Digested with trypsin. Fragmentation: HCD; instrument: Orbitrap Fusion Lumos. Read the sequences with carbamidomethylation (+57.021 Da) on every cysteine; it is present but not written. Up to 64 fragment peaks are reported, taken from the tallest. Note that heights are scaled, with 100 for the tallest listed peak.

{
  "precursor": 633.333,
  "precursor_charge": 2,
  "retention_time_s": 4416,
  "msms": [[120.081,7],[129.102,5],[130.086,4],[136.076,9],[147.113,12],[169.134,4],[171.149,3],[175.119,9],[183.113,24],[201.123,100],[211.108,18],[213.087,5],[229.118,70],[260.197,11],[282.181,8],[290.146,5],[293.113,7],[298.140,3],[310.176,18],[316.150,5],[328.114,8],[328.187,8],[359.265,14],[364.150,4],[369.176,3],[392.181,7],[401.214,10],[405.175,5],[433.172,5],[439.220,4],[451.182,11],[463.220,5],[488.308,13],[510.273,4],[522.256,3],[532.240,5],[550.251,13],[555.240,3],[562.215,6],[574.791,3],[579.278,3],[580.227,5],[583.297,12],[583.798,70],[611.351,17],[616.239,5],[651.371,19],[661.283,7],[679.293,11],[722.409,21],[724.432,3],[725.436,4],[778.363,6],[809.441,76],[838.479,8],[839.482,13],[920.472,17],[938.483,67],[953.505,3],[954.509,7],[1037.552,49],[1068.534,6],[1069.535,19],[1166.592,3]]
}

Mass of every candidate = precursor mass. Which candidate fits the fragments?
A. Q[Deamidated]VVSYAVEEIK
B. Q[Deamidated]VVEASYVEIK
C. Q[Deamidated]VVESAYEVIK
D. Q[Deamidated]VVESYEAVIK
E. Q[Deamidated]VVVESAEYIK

Candidate C: Q[Deamidated]VVESAYEVIK. The number of matched b and y ions is 6 for A, 10 for B, 12 for C, 9 for D and 6 for E.

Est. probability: 99%
Labelled peaks: 129.102 is y1-18 | 130.086 is y1-17 | 136.076 is imm. Y | 147.113 is y1 | 201.123 is a2 | 211.108 is b2-18 | 229.118 is b2 | 260.197 is y2 | 293.113 is internal YE | 298.140 is internal VES-18 | 310.176 is b3-18 | 316.150 is internal VES | 328.187 is b3 | 359.265 is y3 | 364.150 is internal AYE | 392.181 is internal YEV | 439.220 is b4-18 | 451.182 is internal ESAY | 463.220 is internal AYEV | 488.308 is y4 | 510.273 is y9-18^2+ | 651.371 is y5 | 722.409 is y6 | 778.363 is b7 | 809.441 is y7 | 920.472 is y8-18 | 938.483 is y8 | 1037.552 is y9